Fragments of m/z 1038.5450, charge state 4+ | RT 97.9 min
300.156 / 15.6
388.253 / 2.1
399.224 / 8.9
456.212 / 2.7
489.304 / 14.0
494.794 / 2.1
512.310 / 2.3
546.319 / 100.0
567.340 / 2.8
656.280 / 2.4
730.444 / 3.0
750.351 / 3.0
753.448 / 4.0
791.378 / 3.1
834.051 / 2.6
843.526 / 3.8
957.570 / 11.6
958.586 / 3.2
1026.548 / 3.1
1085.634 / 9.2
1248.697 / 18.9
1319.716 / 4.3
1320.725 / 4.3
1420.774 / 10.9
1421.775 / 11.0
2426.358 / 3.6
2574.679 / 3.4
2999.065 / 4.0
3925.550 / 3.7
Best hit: AVEVIQLN[Deamidated]GPGVHTFTFPQTEFFAVTAYQNIQITQLK (moderate) / AVEVIQLNGPGVHTFTFPQ[Deamidated]TEFFAVTAYQNIQITQLK (very weak)
Localization is not certain.
Species: Homo sapiens; Observed mass: 4150.151 Da
Annotation (top candidate):
mz,ion
300.156,b3
388.253,y3
399.224,b4
456.212,int(PQTE)
489.304,y4
512.310,b5
730.444,y6
753.448,b7
843.526,y7
957.570,y8
1085.634,y9
1248.697,y10
1319.716,y11
1320.725,y11 iso1
1420.774,y12
1421.775,y12 iso1

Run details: The sample was taken from Homo sapiens. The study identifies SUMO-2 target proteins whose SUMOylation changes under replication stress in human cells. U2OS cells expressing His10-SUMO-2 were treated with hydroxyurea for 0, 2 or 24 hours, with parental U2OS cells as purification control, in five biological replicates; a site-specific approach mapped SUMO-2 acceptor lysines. Digestion of the proteins employed trypsin. The technique used to fragment the peptides was HCD.